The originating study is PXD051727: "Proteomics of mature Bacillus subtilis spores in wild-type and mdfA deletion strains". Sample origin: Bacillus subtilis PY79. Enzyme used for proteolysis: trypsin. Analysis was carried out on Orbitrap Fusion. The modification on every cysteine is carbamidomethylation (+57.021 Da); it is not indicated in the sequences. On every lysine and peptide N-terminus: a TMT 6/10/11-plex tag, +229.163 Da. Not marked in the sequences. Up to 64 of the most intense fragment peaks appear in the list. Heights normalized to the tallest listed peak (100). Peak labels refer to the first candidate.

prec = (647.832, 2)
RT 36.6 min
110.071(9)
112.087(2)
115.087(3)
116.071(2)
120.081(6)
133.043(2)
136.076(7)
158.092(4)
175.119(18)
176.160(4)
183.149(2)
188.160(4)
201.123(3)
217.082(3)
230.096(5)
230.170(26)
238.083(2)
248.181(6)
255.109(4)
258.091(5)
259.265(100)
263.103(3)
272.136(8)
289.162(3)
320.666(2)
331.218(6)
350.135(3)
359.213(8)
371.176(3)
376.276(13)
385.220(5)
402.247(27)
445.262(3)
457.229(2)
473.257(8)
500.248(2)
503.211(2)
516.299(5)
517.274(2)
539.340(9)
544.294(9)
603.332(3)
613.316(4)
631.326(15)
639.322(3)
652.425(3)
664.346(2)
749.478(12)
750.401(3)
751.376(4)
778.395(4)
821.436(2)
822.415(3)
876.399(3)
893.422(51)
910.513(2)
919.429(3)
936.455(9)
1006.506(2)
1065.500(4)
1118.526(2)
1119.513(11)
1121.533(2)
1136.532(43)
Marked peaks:
y1 175.119
y2 289.162
y3 402.247
y4 517.274
y5 664.346
y6 751.376
y7 822.415
y8 936.455
b1 359.213
b2 473.257
b3 544.294
b4 631.326
b5 778.395
b6 893.422
b7 1006.506
y1-NH3 158.092
y2-NH3 272.136
y3-NH3 385.220
y4-NH3 500.248
y8-NH3 919.429
b4-H2O 613.316
b6-NH3 876.399
a1 331.218
a2 445.262
a3 516.299
a4 603.332
a5 750.401
prec-NH3++ 639.322
int(FD) 263.103
int(SFD) 350.135
immonium R-NH3 112.087
immonium F 120.081
cleaved tag 230.170
Peptide: ENASFDINR
Reliability: 0.99
Elemental formula: C52[13C]4H88N15[15N]O19; Calculated monoisotopic mass: 1293.6516 Da; Backbone bonds with an ion: 8 of 8; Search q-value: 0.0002; From protein: Adenylosuccinate lyase (purB, P12047); Taxon: Bacillus subtilis; Observed mass: 1293.649 Da; Residues whose order the peaks leave open: none